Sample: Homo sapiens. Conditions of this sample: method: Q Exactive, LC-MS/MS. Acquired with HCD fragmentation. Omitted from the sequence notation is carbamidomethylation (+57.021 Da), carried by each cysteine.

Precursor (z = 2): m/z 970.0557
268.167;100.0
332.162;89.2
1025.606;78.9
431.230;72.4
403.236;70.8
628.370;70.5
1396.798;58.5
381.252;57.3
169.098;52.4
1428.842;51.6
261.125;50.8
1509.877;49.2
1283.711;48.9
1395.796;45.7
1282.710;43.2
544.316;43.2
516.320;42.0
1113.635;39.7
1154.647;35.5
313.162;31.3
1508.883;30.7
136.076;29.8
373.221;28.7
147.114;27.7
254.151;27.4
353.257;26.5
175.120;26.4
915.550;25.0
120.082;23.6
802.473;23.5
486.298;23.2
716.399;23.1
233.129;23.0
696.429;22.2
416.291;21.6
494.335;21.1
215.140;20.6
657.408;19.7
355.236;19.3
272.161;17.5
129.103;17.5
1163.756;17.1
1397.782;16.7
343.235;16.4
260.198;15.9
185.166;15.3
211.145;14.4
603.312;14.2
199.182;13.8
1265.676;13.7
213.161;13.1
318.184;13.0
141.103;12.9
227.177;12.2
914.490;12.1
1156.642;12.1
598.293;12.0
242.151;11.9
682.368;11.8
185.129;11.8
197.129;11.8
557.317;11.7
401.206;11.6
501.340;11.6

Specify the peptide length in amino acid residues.
Length: 17 residues.

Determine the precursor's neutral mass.
Evaluating 2 × (m/z − 1.00728) gives 1938.097 Da.

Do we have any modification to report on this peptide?
None to report.

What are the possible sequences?
YPAVIIQEPLVLTEPTR, probability 0.99

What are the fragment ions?
mz,ion
268.167,int PAV
332.162,b_3
1025.606,y_9
431.230,b_4
403.236,a_4
1396.798,y_12 isotope
381.252,int PAVI
261.125,b_2
1509.877,y_13 isotope
1283.711,y_11 isotope
1395.796,y_12
1282.710,y_11
544.316,b_5
516.320,a_5
1154.647,y_10
1508.883,y_13
136.076,immonium Y
373.221,y_3
175.120,y_1
716.399,y_6
233.129,a_2
494.335,int PAVII
657.408,b_6
355.236,int IIQ
603.312,y_5
1265.676,y_11-NH3

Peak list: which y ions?
y1, y3, y5, y6, y9, y10, y11, y12 and y13.